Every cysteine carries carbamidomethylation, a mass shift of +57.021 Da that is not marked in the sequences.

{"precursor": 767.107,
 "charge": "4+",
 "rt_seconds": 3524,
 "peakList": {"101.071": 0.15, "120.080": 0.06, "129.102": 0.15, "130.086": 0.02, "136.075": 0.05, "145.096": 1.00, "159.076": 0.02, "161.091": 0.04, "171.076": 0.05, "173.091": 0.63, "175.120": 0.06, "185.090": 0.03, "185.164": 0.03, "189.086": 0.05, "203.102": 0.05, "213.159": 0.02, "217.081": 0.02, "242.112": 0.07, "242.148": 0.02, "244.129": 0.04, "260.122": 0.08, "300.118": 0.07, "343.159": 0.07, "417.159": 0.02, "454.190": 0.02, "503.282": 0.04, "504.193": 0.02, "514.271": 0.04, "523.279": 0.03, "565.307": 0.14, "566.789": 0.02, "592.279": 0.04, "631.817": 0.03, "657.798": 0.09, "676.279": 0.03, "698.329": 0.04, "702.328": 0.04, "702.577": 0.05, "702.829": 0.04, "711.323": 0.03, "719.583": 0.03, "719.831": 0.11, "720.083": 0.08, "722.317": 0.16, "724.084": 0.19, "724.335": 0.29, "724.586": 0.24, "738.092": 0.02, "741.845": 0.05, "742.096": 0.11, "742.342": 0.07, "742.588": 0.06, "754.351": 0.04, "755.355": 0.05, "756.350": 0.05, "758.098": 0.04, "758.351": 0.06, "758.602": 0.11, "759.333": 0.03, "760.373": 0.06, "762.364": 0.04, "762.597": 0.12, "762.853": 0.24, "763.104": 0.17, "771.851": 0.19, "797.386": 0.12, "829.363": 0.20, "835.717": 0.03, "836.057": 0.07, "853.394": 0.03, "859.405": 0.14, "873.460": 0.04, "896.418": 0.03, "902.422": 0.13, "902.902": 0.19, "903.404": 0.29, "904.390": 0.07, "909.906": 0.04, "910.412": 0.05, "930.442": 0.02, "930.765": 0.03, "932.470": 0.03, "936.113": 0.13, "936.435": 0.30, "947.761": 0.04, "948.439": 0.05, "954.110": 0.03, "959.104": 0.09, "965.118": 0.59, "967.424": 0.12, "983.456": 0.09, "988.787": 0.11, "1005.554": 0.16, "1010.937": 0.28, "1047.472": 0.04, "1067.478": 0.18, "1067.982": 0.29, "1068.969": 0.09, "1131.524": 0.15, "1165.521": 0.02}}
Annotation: imm. Q at 101.071, imm. F at 120.080, imm. Y at 136.075, a2 at 145.096, internal AS at 159.076, internal ST-CO at 161.091, internal ST-H2O at 171.076, b2 at 173.091, y1 at 175.120, internal ST at 189.086, internal SE at 217.081, b3-H2O at 242.112, internal DK at 244.129, b3 at 260.122, b4-H2O at 343.159, internal TEAD at 417.159, b10-H2O^2 at 514.271, b10^2 at 523.279, y4 at 565.307, b11^2 at 566.789, y9^2 at 592.279, y10^2 at 657.798, b7 at 676.279, y23^4 at 702.328, y23^4 13C at 702.577, y23^4 13C2 at 702.829, y11^2 at 722.317, y24^4 at 724.084, y24^4 13C at 724.335, y24^4 13C2 at 724.586, y25^4 at 741.845, y25^4 13C at 742.096, y25^4 13C2 at 742.342, y25^4 13C3 at 742.588, b14^2 at 762.364, precursor-H2O^4 at 762.597, precursor-NH3^4 at 762.853, precursor-NH3^4 13C at 763.104, y12^2 at 771.851, y19^3 at 797.386, y13^2 at 829.363, y20^3 at 835.717, y20^3 13C at 836.057, y21^3 at 859.405, y22^3 at 902.422, y14^2 at 902.902, y14^2 13C at 903.404, b9 at 932.470, y23^3 at 936.113, y7-NH3 at 948.439, y24^3 at 965.118, y15^2 at 967.424, y25^3 at 988.787, y16^2 at 1010.937, y17^2 at 1067.478, y17^2 13C at 1067.982, y18^2 at 1131.524, y9-H2O at 1165.521
Peptide call: TASTEADKKLSEFDVEMSMREDVYQR
P(correct): 99%
Calculated monoisotopic mass: 3064.4118 Da
Backbone bonds with an ion: 19 of 25
Protein: Thimet oligopeptidase (THOP1, P52888)
Precursor neutral mass: 3064.399 Da
Order taken from the database: S18-D22, V23-Q25

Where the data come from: The sample material stems from Homo sapiens. The study asks which proteins lenalidomide targets for ubiquitination and degradation in myeloid cells relevant to del(5q) myelodysplastic syndrome. Triplex SILAC-labelled cells treated with DMSO or lenalidomide at several doses were mixed and analysed both after diGly (K-ε-GG) ubiquitin remnant enrichment and at the whole proteome level, each with two label-swapped replicates and basic reversed-phase fractionation. Experimental condition: extract: whole proteome; method: triplex SILAC (light/medium/heavy), basic reversed-phase fractionation, Q Exactive; silac mix: light lenalidomide 1 uM, medium lenalidomide 10 uM, heavy DMSO; fraction: 21. Enzyme: trypsin. Fragmented by HCD.